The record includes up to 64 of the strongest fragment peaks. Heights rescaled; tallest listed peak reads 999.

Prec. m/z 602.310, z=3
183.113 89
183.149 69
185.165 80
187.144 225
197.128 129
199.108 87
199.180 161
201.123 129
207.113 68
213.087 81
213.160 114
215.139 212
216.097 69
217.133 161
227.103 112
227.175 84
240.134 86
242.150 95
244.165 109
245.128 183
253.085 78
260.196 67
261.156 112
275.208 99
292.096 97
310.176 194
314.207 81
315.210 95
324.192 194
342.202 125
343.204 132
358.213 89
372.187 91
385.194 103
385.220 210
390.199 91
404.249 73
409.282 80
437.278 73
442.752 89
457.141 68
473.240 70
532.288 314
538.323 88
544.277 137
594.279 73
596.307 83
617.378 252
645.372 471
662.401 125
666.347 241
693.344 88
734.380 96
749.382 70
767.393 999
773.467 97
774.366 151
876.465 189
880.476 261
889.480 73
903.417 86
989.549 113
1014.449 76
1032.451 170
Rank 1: RIDFLKEETEAYYK
Probability correct: 99%
Cleavages seen: 9 of 13
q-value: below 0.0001
Protein's organism: Chlorobaculum tepidum
Neutral mass: 1803.908 Da
Stretches of unproven order: R1-D3, T9-E10, Y13-K14
Fragment assignments:
183.113 89 ?
183.149 69 ?
185.165 80 ?
187.144 225 ?
197.128 129 ?
199.108 87 ?
199.180 161 ?
201.123 129 ?
207.113 68 ?
213.087 81 ?
213.160 114 ?
215.139 212 ?
216.097 69 ?
217.133 161 ?
227.103 112 ?
227.175 84 ?
240.134 86 ?
242.150 95 ?
244.165 109 ?
245.128 183 ?
253.085 78 ?
260.196 67 ?
261.156 112 ?
275.208 99 ?
292.096 97 ?
310.176 194 y2
314.207 81 ?
315.210 95 ?
324.192 194 ?
342.202 125 ?
343.204 132 ?
358.213 89 ?
372.187 91 ?
385.194 103 ?
385.220 210 b3
390.199 91 ?
404.249 73 ?
409.282 80 ?
437.278 73 ?
442.752 89 b7-18^2
457.141 68 ?
473.240 70 y3
532.288 314 b4
538.323 88 ?
544.277 137 y4
594.279 73 ?
596.307 83 p-18^3
617.378 252 a5
645.372 471 b5
662.401 125 ?
666.347 241 ?
693.344 88 ?
734.380 96 ?
749.382 70 ?
767.393 999 ?
773.467 97 b6
774.366 151 y6
876.465 189 ?
880.476 261 ?
889.480 73 ?
903.417 86 y7
989.549 113 ?
1014.449 76 y8-18
1032.451 170 y8

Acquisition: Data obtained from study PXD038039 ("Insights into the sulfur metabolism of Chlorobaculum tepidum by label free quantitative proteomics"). The specimen is from Chlorobaculum tepidum TLS. The sample: material: whole cell lysate; time: 20 hours post incubation. The digesting enzyme was trypsin. MS/MS fragmentation: HCD.